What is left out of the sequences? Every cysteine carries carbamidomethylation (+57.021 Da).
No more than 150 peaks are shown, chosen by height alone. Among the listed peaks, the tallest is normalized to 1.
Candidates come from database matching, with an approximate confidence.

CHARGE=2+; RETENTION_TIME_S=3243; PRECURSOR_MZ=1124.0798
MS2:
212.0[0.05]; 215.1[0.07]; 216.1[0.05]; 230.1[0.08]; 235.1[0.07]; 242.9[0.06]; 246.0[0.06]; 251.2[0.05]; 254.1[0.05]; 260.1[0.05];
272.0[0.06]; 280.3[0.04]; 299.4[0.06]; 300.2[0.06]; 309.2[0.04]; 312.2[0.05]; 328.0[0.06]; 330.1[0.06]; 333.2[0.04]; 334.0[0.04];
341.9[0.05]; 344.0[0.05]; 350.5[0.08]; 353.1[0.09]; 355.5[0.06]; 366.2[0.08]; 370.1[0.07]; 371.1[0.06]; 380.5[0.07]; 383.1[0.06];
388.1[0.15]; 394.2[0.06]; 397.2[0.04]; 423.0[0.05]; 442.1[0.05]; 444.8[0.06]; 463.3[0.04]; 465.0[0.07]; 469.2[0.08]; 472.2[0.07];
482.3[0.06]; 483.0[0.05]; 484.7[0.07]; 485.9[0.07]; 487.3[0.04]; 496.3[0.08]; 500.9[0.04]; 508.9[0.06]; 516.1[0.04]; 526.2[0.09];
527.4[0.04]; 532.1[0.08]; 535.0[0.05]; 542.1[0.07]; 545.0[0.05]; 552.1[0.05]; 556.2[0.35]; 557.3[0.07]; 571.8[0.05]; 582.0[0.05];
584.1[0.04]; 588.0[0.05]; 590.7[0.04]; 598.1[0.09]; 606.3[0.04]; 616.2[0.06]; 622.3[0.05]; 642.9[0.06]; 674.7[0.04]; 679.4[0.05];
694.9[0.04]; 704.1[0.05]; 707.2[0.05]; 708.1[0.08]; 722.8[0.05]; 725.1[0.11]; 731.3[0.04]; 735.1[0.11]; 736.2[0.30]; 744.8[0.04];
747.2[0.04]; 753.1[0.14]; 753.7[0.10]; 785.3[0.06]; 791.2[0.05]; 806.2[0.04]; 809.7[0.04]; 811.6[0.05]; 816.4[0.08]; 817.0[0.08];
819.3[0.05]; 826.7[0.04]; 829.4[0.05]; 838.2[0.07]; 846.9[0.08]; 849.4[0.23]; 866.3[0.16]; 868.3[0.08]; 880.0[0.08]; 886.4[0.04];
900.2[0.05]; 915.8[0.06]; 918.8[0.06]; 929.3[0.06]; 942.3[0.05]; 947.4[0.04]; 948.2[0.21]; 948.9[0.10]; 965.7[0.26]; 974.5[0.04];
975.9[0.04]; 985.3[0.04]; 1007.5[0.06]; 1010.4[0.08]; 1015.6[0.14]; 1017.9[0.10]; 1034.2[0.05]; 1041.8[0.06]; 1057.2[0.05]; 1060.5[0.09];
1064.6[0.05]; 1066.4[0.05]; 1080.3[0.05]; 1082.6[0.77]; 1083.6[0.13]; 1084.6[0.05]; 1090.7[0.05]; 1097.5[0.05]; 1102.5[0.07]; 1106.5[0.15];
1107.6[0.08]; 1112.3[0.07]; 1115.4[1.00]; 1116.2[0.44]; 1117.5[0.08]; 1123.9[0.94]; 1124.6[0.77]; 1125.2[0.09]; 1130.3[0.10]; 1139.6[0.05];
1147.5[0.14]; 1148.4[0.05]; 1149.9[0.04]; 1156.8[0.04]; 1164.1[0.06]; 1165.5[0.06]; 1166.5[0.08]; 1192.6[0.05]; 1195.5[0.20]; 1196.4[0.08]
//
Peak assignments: parent-H2O++ = 1115.4 | y_9 = 1082.6 | y_4 = 556.2 | b_7-NH3 = 736.2 | b_8-NH3 = 849.4 | y_10 = 1195.5 | b_8 = 866.3 | b_4 = 388.1 | b_11-H2O = 1147.5 | b_7 = 753.1 | y_9 isotope = 1083.6 | b_7-H2O = 735.1 | a_7 = 725.1 | b_6-H2O = 598.1 | y_19++ = 1060.5 | y_14++ = 816.4 | y_3 = 469.2 | b_2 = 230.1 | y_10 isotope = 1196.4 | y_4 isotope = 557.3 | b_4-H2O = 370.1 | b_11 = 1165.5 | b_3-NH3 = 300.2 | y_6 = 785.3 | b_6 = 616.2 | b_2-H2O = 212.0 | b_11-H2O isotope = 1148.4 | y_8 = 985.3 | b_9-H2O = 947.4
Matches:
1. QTSAIDHIVSLPTVNDSFFR (confidence 0.99)
PTMs: none; Molecular formula: C100H155N27O32; Precursor error: +5.3 ppm; Explained intensity: 34%; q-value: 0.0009; Protein's organism: Bacillus subtilis

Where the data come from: Species sampled: Bacillus subtilis subsp. subtilis NCIB 3610 = ATCC 6051 = DSM 10. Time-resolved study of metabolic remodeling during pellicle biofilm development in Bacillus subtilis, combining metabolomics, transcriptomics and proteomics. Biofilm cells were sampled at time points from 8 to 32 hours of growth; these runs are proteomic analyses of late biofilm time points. Sample conditions: strain: NCIB 3610; material: pellicle biofilm cells; time: 32 h. The digest was prepared with trypsin. Fragmentation | HCD. Fragment m/z values are accurate only to about 0.5.